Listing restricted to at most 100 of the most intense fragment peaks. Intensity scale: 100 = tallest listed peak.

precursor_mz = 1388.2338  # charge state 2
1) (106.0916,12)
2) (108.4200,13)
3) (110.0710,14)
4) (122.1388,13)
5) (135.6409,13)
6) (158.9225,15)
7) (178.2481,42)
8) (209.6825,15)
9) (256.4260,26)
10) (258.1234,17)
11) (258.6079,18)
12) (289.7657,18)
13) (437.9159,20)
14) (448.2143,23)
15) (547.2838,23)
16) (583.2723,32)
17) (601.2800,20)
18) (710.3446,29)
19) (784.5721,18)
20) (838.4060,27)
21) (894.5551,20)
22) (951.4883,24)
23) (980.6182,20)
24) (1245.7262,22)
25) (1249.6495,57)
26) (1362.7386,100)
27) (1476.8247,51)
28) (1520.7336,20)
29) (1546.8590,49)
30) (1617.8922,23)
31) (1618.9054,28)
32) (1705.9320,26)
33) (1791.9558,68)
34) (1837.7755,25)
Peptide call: GAEITEINGVSSAAIIANLLQYVSGER
ID confidence: 90%
Modified residues: none | Molecular formula: C120H199N33O42 | Theoretical neutral mass: 2774.4450 Da | Precursor error: +2.9 ppm | Explained intensity: 53% | Precursor neutral mass: 2774.453 Da | Residues whose order the peaks leave open: G1-E6, I7-V10, A14-I15, A17-L19, S24-R27
Peak annotations: 448.2143 (y4), 547.2838 (y5), 583.2723 (b6-18), 601.2800 (b6), 710.3446 (y6), 838.4060 (y7), 951.4883 (y8), 1249.6495 (y11), 1362.7386 (y12), 1546.8590 (y14), 1617.8922 (y15), 1618.9054 (y15 M+1), 1791.9558 (y17)

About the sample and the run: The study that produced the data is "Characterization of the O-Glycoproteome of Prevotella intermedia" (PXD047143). Species sampled: Prevotella intermedia ATCC 25611 = DSM 20706. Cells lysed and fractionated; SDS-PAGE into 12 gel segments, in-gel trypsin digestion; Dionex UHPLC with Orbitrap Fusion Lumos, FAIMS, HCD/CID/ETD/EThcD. Sample conditions: strain: ATCC 25611. The protease used was trypsin. Which instrument? Orbitrap Fusion Lumos.